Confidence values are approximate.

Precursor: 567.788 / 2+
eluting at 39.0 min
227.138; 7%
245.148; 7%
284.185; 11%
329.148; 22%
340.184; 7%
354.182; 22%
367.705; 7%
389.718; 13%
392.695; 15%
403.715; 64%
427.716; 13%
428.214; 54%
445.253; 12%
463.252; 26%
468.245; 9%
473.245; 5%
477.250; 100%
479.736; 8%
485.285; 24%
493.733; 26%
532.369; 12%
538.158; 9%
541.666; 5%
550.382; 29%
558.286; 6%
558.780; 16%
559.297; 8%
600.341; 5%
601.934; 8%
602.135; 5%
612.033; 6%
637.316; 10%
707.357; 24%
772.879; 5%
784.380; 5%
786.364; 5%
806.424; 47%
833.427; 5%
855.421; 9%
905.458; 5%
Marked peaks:
- 329.148: y2+ +FY
- 428.214: y3+ +V
- 905.458: y7+
- 473.245: b4+
- 707.357: b6+ +PH
- 354.182: b6++
- 806.424: b7+ +V
- 403.715: b7++
- 477.250: b8++ +F
- 468.245: b8-H2O++
- 445.253: a4+
- 558.780: parent-H2O++
Sequences that fit:
  TQRSPHVFY (99%)
PTMs: none | Molecular formula: C52H75N15O14 | Calculated mass: 1133.5618 Da | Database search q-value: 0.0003 | Protein match: Ubiquitin carboxyl-terminal hydrolase 9X (USP9X, Q93008) | Location: 590-598 | Organism: Homo sapiens | Observed mass: 1133.561 Da | Order taken from the database: T1-Q2, R3-S4, P5-H6

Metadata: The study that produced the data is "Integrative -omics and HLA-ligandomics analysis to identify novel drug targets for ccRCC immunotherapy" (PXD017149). The sample was obtained from Homo sapiens. Sample details: material: tumor tissue; clinical group: clear cell renal cell carcinoma; extract: HLA class I peptides (W6/32 immunoprecipitation). Note that the peptides were measured with no protease digestion. The spectra come from LTQ Orbitrap, and fragmentation was by CID.